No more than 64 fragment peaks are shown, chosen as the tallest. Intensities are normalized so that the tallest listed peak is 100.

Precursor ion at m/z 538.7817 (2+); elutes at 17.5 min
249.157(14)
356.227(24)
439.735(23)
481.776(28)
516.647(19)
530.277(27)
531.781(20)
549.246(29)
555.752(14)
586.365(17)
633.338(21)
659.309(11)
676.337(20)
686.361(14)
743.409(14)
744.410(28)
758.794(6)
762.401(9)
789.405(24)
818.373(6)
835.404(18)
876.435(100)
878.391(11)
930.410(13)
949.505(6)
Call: SLSLKREED
Assignment confidence: 0.90
Mods: none
Intensity explained: 35%
Bonds covered: 3 of 8
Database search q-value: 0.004
Source protein: DNA-binding protein (CCNA_01430, A0A0H3C6I2)
Residues: 171-179
Residues whose order the peaks leave open: S1-L2, K5-D9
Fragment ions:
876.435  y7
530.277  prec-17^2
789.405  y6
676.337  y5
659.309  y5-17

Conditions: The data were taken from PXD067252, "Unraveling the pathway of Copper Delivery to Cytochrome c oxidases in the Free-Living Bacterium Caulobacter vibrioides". The sample under study is from Caulobacter vibrioides NA1000. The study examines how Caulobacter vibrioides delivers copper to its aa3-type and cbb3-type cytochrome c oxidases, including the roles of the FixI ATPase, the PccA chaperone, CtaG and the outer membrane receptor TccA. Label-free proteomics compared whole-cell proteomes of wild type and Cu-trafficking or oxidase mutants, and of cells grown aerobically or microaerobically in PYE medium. The sample: strain: NA1000; material: whole cells. enzyme=trypsin. Analysis was carried out on timsTOF Pro.